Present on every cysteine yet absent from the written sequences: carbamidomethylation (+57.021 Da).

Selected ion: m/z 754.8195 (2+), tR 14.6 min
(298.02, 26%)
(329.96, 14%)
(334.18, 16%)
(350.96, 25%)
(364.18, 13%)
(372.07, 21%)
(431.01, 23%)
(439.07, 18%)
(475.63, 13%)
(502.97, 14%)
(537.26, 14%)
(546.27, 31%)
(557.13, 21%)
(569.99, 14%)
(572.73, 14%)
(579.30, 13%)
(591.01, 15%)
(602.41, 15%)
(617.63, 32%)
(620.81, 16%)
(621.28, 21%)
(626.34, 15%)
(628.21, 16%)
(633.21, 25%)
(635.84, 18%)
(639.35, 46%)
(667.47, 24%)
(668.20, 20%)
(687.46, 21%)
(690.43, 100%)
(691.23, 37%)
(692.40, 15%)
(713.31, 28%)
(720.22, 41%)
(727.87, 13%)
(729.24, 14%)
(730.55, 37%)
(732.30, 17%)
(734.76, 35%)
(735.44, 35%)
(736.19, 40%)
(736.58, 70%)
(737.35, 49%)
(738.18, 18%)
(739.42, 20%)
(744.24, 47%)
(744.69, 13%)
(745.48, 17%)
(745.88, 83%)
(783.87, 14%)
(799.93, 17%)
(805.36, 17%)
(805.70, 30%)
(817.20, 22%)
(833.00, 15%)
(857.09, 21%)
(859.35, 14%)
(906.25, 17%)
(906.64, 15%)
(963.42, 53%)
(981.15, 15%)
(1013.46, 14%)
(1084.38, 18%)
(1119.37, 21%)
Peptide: MANNDGTATNEGASR (confidence 99%)
Modifications: none
Measured neutral mass: 1507.624 Da
Residues whose order the peaks leave open: M1-N4, A8-T9, N10-E11, G12-R15
Peak identities:
| m/z | ion |
|---|---|
| 431.01 | b4 |
| 546.27 | b5 |
| 633.21 | y6 |
| 745.88 | p-H2O^2 |
| 805.36 | y8 |
| 859.35 | b9-NH3 |
| 906.25 | y9 |
| 963.42 | y10 |
| 1119.37 | b11 |

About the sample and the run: The biological source of the sample is Prymnesium parvum. The sample: strain: 12B1; material: lyophilized cell pellet; extract: tryptic peptides (urea/SDS lysate). Protease used: trypsin. Peptides were fragmented with CID and the spectra were recorded on Orbitrap Fusion. The fragment scans are low resolution (about ±0.5 m/z).